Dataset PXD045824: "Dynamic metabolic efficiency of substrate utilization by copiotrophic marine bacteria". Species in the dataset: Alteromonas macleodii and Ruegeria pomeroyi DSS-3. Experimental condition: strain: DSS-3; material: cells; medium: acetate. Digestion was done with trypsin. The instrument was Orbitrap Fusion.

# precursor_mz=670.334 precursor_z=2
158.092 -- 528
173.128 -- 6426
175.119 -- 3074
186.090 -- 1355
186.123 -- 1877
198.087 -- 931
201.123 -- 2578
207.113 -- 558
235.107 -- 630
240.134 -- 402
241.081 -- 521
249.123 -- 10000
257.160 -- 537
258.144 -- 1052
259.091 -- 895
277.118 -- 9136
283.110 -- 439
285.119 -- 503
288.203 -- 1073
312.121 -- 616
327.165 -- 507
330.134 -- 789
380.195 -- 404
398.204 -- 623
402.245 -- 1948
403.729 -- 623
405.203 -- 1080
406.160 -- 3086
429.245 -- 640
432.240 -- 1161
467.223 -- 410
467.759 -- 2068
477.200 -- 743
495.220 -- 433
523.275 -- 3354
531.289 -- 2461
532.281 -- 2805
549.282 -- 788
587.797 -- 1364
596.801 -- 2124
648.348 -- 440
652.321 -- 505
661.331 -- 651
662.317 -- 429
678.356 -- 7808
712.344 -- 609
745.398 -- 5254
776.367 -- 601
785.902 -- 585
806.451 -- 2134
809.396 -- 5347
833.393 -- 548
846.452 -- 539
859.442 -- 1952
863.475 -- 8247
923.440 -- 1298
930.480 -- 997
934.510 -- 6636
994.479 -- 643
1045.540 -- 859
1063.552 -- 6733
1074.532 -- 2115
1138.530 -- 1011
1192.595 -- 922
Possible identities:
  FEEAGKFENLR	confident
Bonds covered: 10 of 10; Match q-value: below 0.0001; Measured neutral mass: 1338.653 Da
Ion assignments: {"y1-NH3": 158.092, "y1": 175.119, "internal-GK": 186.123, "internal-EE-H2O": 241.081, "a2": 249.123, "internal-AGK": 257.160, "internal-EE": 259.091, "b2": 277.118, "y2": 288.203, "y3": 402.245, "y6++": 403.729, "b3": 406.160, "y7++": 432.240, "y8++": 467.759, "b4": 477.200, "y9-H2O++": 523.275, "y4": 531.289, "y9++": 532.281, "y10-H2O++": 587.797, "y10++": 596.801, "parent-H2O++": 661.331, "b6": 662.317, "y5": 678.356, "y6": 806.451, "y7-NH3": 846.452, "y7": 863.475, "y8": 934.510, "y9-H2O": 1045.540, "y9": 1063.552, "y10": 1192.595}